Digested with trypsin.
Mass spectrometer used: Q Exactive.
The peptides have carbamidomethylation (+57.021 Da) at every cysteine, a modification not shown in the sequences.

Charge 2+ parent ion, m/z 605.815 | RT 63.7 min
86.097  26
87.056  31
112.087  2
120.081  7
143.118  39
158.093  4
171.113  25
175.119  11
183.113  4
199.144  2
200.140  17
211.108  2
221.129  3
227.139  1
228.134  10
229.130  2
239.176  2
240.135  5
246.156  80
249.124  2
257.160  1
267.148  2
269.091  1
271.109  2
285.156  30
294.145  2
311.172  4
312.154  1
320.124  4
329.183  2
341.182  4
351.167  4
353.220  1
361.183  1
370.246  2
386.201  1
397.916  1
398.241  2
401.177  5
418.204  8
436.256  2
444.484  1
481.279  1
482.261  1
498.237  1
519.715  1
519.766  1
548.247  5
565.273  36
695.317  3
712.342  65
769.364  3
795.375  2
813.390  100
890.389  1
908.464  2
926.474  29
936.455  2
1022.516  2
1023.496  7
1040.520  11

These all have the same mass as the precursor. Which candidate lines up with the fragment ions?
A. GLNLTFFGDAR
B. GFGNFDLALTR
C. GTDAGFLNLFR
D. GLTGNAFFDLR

A, that is, GLNLTFFGDAR.

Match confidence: 0.99
Identified fragments:
* 813.390 = y7
* 246.156 = y2
* 712.342 = y6
* 143.118 = a2
* 565.273 = y5
* 87.056 = Imm-N
* 285.156 = b3
* 926.474 = y8
* 86.097 = Imm-L/I
* 171.113 = b2
* 200.140 = internal-LN-CO
* 1040.520 = y9
* 175.119 = y1
* 228.134 = internal-LN
* 418.204 = y4
* 1023.496 = y9-NH3
* 120.081 = Imm-F
* 401.177 = y4-NH3
* 548.247 = y5-NH3
* 158.093 = y1-NH3
* 311.172 = internal-NLT-H2O
* 320.124 = internal-FGD
* 221.129 = internal-TF-CO
* 695.317 = y6-NH3
* 370.246 = a4
* 329.183 = internal-NLT
* 229.130 = y2-NH3
* 267.148 = b3-H2O
* 795.375 = y7-H2O
* 1022.516 = y9-H2O
* 908.464 = y8-H2O
* 249.124 = internal-TF
* 398.241 = b4
* 112.087 = Imm-R-NH3
* 361.183 = y3
* 257.160 = a3
* 481.279 = b5-H2O
* 482.261 = b5-NH3